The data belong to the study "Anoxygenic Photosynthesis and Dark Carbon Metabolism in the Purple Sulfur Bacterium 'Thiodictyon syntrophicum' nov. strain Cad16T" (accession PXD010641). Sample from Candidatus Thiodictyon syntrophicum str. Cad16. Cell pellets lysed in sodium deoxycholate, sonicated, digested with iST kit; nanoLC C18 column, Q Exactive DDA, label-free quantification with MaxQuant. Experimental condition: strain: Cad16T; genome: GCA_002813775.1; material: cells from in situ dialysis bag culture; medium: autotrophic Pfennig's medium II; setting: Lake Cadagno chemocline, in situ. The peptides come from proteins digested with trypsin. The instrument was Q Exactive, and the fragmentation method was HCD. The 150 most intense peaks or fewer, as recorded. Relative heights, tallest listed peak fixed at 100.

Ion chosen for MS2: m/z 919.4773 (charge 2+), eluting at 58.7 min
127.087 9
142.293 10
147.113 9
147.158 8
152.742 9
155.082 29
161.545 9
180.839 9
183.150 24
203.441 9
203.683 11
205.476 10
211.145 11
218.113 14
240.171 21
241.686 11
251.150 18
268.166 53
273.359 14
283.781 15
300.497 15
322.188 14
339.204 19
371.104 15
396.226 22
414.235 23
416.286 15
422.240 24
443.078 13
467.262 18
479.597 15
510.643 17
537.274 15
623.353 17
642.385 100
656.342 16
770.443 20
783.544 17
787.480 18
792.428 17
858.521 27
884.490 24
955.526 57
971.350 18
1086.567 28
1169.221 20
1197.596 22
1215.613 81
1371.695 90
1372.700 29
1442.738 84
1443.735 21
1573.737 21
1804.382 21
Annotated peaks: 147.113 [y1 +K] | 416.286 [y4 +AVV] | 642.385 [y6 +PE] | 770.443 [y7 +Q] | 884.490 [y8 +N] | 955.526 [y9 +A] | 1086.567 [y10 +M] | 1215.613 [y11 +E] | 1371.695 [y13 +GV] | 1442.738 [y14 +A] | 155.082 [b2 +GP] | 268.166 [b3 +I] | 396.226 [b4 +Q] | 467.262 [b5 +A] | 623.353 [b7 +GV] | 1197.596 [y11-H2O] | 127.087 [a2] | 240.171 [a3] | 183.150 [internal-PI-CO] | 211.145 [internal-PI] | 339.204 [internal-PIQ] | 1372.700 [y13 M+1] | 1443.735 [y14 M+1]
Best candidate: GPIQAGVEMANQPEAVVK
Probability correct: 99%
Modified residues: none; Explained intensity: 63%; Bonds covered: 12 of 17; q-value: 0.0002; Source protein: Cytochrome C peroxidase (THSYN_18875, A0A2K8UB42); Protein's organism: Candidatus Thiodictyon; Observed mass: 1836.940 Da